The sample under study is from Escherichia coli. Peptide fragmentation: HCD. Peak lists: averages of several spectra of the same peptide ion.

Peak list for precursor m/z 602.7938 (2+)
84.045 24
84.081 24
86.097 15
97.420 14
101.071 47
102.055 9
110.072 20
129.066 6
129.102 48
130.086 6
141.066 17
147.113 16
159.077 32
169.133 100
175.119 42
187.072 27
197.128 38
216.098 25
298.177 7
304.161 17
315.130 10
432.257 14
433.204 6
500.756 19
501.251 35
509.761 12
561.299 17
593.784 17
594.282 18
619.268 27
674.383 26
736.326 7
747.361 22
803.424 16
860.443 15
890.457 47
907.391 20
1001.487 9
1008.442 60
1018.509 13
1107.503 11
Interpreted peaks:
y(1)+ +R: 175.119
y(2)+ +E: 304.161
y(3)+ +K: 432.257
y(4)+ +E: 561.299
y(5)+ +L: 674.383
y(6)+ +E: 803.424
y(7)+ +S: 890.457
y(8)+ +Q: 1018.509
y(8)++: 509.761
b(2)+ +GE: 187.072
b(3)+ +Q: 315.130
y(8)-NH3+: 1001.487
y(8)-H2O++: 500.756
y(8)-NH3++: 501.251
a(2)+: 159.077
precursor-H2O++: 593.784
precursor-NH3++: 594.282
internal QS: 216.098
imm E-H2O: 84.045
imm K-NH3: 84.081
imm L/I: 86.097
imm Q: 101.071
imm E: 102.055
Leading candidate: GEQSELEKER (secure)
Elemental formula: C48H81N15O21 | Protein: DNA topoisomerase 4 subunit A (parC, P0AFI2) | Residues whose order the peaks leave open: G1-E2